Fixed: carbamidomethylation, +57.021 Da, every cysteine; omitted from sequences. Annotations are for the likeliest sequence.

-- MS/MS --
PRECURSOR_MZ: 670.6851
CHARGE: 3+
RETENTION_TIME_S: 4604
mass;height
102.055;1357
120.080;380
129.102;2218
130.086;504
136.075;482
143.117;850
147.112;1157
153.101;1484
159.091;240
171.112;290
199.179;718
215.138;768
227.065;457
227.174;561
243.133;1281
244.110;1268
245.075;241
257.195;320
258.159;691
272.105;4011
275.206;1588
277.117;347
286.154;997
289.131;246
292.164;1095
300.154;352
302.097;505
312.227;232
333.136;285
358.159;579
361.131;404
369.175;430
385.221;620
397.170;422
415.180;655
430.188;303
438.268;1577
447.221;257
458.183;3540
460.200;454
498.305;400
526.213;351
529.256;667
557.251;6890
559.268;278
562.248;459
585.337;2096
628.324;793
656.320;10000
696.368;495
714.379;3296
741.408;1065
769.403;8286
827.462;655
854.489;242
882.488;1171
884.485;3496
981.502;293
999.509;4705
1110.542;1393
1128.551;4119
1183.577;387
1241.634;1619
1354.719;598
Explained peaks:
656.320  b(5)
769.403  b(6)
557.251  b(4)
999.509  y(8)
1128.551  y(9)
272.105  b(2)
458.183  b(3)
884.485  y(7)
714.379  y(5)
129.102  y(1)-H2O
585.337  y(4)
1241.634  y(10)
275.206  y(2)
438.268  y(3)
1110.542  y(9)-H2O
102.055  E immonium
243.133  internal-LE
244.110  a(2)
882.488  b(7)
147.112  y(1)
292.164  internal-YK
741.408  a(6)
286.154  internal-WV
143.117  internal-GI-CO
628.324  a(5)
215.138  internal-LE-CO
199.179  internal-LL-CO
258.159  internal-WV-CO
529.256  a(4)
415.180  internal-LEDG
827.462  y(6)
385.221  internal-WVV
1354.719  y(11)
358.159  internal-LED
227.174  internal-LL
302.097  internal-EDG
130.086  y(1)-NH3
696.368  y(5)-H2O
136.075  Y immonium
227.065  internal-ED-H2O
498.305  internal-WVVL
1183.577  b(10)
120.080  F immonium
300.154  internal-GIE
277.117  internal-EF
257.195  y(2)-H2O
430.188  a(3)
981.502  y(8)-H2O
171.112  internal-GI
447.221  internal-GIEF
854.489  a(7)
245.075  internal-ED
159.091  W immonium
312.227  internal-VVL
Possible identities:
* [+43.0058]-PMWVVLLEDGIEFYKK: 0.99
Elemental formula: C96H144N20O25S
Intensity explained: 95%
Stretches of unproven order: P1-M2

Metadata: The sample originates from Homo sapiens. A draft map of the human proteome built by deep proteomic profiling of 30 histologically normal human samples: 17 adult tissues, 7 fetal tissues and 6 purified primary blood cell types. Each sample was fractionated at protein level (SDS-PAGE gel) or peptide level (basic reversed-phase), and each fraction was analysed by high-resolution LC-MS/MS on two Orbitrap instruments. Recorded for this sample: clinical group: histologically normal; time: adult; material: platelets; extract: SDS-PAGE gel protein fractionation; method: gel fractionation, LTQ Orbitrap Velos; fraction: 24. Peptides were produced with trypsin as the protease. The technique used to fragment the peptides was HCD.